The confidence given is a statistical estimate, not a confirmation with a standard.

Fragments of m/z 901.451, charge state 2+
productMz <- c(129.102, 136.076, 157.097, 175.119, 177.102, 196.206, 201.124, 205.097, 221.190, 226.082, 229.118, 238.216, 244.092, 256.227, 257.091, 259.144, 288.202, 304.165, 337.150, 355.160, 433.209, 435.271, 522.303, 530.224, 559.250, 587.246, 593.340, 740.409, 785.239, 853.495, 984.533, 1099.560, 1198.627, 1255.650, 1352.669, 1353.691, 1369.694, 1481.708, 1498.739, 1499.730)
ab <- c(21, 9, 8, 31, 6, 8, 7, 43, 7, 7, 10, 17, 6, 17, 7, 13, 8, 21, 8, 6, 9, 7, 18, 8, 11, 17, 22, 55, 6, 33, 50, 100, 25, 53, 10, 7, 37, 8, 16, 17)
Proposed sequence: FGVENGVDMIFASFIR
How sure: very strong, 99%
Modifications: none
Molecular formula: C83H124N20O23S
Theoretical neutral mass: 1800.8869 Da
Cleavages seen: 14 of 15
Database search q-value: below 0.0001
Species: Dreissena polymorpha
Peaks accounted for: 129.102 -> int(GV-CO), 157.097 -> int(GV), 175.119 -> y1, 177.102 -> a2, 201.124 -> int(VE-CO), 205.097 -> b2, 226.082 -> int(EN-H2O), 229.118 -> int(VE), 244.092 -> int(EN), 288.202 -> y2, 304.165 -> b3, 433.209 -> b4, 435.271 -> y3, 522.303 -> y4, 530.224 -> b5-NH3, 587.246 -> b6-NH3, 593.340 -> y5, 740.409 -> y6, 853.495 -> y7, 984.533 -> y8, 1099.560 -> y9, 1198.627 -> y10, 1255.650 -> y11, 1352.669 -> y12-NH3, 1369.694 -> y12, 1481.708 -> y13-NH3, 1498.739 -> y13, 1499.730 -> y13 M+1

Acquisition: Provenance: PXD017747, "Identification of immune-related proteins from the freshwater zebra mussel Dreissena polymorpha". Organism(s): Dreissena polymorpha. Digestion: trypsin. Measurements were performed with Q Exactive HF as the instrument.